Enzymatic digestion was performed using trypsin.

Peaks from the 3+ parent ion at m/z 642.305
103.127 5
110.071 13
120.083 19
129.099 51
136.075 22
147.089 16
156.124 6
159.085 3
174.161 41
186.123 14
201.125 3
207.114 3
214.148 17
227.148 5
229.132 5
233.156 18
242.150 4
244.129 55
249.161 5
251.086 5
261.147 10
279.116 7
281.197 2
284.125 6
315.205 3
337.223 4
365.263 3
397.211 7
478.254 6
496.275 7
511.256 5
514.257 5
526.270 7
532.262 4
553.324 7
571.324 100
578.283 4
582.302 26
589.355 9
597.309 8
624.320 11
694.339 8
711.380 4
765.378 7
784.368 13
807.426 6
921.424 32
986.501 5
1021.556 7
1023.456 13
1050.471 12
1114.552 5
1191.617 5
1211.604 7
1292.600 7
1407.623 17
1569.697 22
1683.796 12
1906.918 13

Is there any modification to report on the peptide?
Negative.

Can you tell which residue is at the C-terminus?
It is tyrosine (Y).

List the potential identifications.
QILYDELEHSDFRPY
Conf.: 99%
Lower-ranked matches: -

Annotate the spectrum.
imm H = 110.071, imm F = 120.083, imm Y = 136.075, b2 = 242.150, b3-18 = 337.223, y4 = 582.302, y6 = 784.368, y7 = 921.424, b8-18 = 986.501, y8 = 1050.471, y10 = 1292.600, y11 = 1407.623, y13 = 1683.796

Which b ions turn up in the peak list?
b2.